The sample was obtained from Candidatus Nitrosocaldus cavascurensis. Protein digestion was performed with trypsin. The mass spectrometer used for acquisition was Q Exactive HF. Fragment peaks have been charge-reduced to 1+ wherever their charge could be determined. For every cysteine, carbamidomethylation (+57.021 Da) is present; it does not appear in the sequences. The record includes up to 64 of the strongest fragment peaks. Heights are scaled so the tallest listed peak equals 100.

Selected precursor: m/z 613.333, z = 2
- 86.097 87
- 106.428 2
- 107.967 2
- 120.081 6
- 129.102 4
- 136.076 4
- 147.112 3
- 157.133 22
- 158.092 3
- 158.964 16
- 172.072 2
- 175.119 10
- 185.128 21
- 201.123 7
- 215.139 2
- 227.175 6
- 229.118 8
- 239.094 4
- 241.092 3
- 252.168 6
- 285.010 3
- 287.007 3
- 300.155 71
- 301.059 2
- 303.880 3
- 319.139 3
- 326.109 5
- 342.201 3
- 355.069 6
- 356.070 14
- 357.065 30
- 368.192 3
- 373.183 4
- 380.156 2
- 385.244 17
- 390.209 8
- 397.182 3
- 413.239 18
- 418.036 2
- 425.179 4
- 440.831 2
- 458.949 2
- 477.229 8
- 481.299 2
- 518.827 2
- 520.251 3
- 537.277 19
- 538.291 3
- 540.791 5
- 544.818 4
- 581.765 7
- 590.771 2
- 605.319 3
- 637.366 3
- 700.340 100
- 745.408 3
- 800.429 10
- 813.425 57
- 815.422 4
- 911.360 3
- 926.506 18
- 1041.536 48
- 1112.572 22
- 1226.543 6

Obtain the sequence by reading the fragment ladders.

Precursor m/z = 613.333, charge = 2+, neutral mass = 1224.651 Da.

Stepping through the y ions from the C-terminus, beginning from water plus a proton (19.018):
y1 175.119: +156.101 = R
y3 390.209: +215.090 = a gap (could be N + T, or Q + S, in either order)
y4 537.277: +147.068 = F
y5 700.340: +163.063 = Y
y6 813.425: +113.085 = L/I
y7 926.506: +113.081 = L/I
y8 1041.536: +115.030 = D
y9 1112.572: +71.036 = A
Whole peptide (MH+) minus the last y ion: 113.09 = L/I

In the b series, reading runs from the N-terminus and begins at a proton (1.007):
b2 185.128: +184.121 = a gap (could be A + L/I, in either order)
b3 300.155: +115.027 = D
b4 413.239: +113.084 = L/I

What the steps support is LADLLYF[gap 215.090]R; they leave the rest open. I and L are not distinguished.

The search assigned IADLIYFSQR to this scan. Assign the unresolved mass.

The gap of 215.090 is SQ, calculated 215.091.
Whole peptide: calculated 1224.650 Da, measured 1224.651.

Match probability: 99%
Ions assigned: 175.119 -> y1 +R | 390.209 -> y3 +SQ | 537.277 -> y4 +F | 700.340 -> y5 +Y | 813.425 -> y6 +I | 926.506 -> y7 +L | 1041.536 -> y8 +D | 1112.572 -> y9 +A | 185.128 -> b2 +IA | 300.155 -> b3 +D | 413.239 -> b4 +L | 158.092 -> y1-NH3 | 373.183 -> y3-NH3 | 520.251 -> y4-NH3 | 157.133 -> a2 | 385.244 -> a4 | 201.123 -> internal-DL-CO | 227.175 -> internal-LI | 229.118 -> internal-DL | 342.201 -> internal-DLI | 86.097 -> Imm-L/I | 120.081 -> Imm-F | 136.076 -> Imm-Y